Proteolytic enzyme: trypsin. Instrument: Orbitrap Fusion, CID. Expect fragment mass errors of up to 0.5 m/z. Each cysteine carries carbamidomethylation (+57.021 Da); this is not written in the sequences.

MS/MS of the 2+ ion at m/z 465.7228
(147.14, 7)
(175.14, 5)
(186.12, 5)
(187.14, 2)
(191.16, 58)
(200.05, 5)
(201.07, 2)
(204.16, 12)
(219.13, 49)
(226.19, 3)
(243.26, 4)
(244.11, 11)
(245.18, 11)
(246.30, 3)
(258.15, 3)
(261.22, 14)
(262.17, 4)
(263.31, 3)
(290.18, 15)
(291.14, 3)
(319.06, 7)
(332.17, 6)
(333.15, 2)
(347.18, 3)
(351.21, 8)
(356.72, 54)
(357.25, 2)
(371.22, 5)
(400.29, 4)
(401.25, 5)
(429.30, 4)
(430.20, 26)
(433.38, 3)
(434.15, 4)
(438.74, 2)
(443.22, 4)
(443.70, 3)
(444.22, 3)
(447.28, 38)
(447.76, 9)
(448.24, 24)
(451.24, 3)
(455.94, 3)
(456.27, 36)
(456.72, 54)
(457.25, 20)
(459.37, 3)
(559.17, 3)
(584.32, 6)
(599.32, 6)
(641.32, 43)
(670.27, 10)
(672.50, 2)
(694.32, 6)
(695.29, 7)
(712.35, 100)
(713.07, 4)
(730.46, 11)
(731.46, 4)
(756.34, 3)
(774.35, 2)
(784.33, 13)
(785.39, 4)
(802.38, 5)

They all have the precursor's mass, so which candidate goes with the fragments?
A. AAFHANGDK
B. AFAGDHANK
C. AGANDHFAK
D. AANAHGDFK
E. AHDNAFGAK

The answer is B, AFAGDHANK. In terms of matched b and y ions, the counts are 8 for A, 14 for B, 10 for C, 5 for D and 6 for E.

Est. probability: 0.99
Fragment annotation:
- 147.14: y1
- 261.22: y2
- 332.17: y3
- 584.32: y5
- 641.32: y6
- 712.35: y7
- 356.72: y7²⁺
- 430.20: y8²⁺
- 219.13: b2
- 290.18: b3
- 347.18: b4
- 599.32: b6
- 670.27: b7
- 784.33: b8
- 243.26: y2-H2O
- 244.11: y2-NH3
- 451.24: y4-H2O
- 694.32: y7-H2O
- 695.29: y7-NH3
- 191.16: a2
- 756.34: a8
- 456.72: precursor-H2O²⁺
- 785.39: b8 M+1